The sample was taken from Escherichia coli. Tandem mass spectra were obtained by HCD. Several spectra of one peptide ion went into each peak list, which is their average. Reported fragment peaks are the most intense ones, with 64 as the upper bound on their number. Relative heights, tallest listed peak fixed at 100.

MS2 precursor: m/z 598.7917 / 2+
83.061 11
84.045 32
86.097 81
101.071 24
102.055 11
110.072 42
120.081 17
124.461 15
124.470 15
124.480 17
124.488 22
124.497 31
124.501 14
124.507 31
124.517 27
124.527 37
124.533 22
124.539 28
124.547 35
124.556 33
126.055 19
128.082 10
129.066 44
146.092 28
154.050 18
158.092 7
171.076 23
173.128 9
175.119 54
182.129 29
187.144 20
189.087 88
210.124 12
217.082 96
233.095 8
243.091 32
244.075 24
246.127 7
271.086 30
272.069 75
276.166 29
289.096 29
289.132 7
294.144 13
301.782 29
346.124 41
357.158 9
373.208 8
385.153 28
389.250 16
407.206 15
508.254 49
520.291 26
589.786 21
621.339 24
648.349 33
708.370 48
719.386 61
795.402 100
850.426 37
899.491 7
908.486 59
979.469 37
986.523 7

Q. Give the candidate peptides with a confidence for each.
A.
* QC(+57.02)LSSITTMR (confident)

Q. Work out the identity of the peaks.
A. [(795.402, "y7"), (86.097, "imm. L/I"), (272.069, "b2-NH3"), (908.486, "y8"), (175.119, "y1"), (508.254, "y4"), (708.370, "y6"), (84.045, "imm. Q-NH3"), (271.086, "b2-H2O"), (289.096, "b2"), (385.153, "b3-NH3"), (621.339, "y5"), (101.071, "a1"), (589.786, "precursor-H2O²⁺"), (407.206, "y3"), (158.092, "y1-NH3"), (289.132, "y2-NH3")]

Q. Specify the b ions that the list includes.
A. b2.

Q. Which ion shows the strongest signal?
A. mz=795.402; ion=y7; description=the last 7 residues (SSITTMR), charge 1+